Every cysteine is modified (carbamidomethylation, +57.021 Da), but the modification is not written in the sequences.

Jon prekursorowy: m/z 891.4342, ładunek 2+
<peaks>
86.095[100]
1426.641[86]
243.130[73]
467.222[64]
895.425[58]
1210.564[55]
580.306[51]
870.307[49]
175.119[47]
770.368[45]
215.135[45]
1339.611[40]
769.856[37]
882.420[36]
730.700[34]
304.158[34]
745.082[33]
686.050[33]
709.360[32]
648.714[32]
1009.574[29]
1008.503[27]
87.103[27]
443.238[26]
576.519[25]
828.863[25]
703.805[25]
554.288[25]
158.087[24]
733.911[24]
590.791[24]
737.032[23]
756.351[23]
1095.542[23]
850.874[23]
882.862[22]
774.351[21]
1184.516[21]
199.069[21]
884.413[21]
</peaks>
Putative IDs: unassigned
Measured neutral mass: 1780.854 Da

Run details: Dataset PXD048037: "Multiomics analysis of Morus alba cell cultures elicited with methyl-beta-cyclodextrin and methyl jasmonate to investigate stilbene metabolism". The biological material was derived from Morus alba. The digest was prepared with trypsin. Mass spectrometer 6550 iFunnel Q-TOF LC/MS, fragmentation CID.